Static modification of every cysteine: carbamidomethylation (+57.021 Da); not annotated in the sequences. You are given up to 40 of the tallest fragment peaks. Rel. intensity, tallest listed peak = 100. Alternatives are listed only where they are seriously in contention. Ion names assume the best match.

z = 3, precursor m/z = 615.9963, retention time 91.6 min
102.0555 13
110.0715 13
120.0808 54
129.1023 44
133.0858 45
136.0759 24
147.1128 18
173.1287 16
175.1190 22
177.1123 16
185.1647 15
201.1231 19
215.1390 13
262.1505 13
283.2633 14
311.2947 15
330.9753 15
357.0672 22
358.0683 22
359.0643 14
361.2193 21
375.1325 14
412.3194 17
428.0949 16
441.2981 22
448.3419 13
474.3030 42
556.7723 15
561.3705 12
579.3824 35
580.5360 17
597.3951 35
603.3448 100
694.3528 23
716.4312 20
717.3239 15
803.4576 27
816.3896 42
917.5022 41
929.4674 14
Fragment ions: 603.3448 = y5 | 474.3030 = y4 | 816.3896 = b7 | 917.5022 = y8 | 803.4576 = y7 | 175.1190 = y1 | 361.2193 = y3 | 716.4312 = y6 | 556.7723 = b10-H2O^2 | 717.3239 = b6 | 929.4674 = b8 | 375.1325 = b3 | 102.0555 = Imm-E | 262.1505 = y2
What it could be:
#1 CDVKVDVINSIEIVSR (prob. 99%)
Modifications: only the fixed ones
Molecular formula: C78H136N22O27S
Explained intensity: 41%
Organism: Homo sapiens
Residues whose order the peaks leave open: C1-V3, K4-D6

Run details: This one is from Homo sapiens. Sample details: material: ejaculated spermatozoa. The protease here was trypsin. The peptide ions were fragmented by HCD.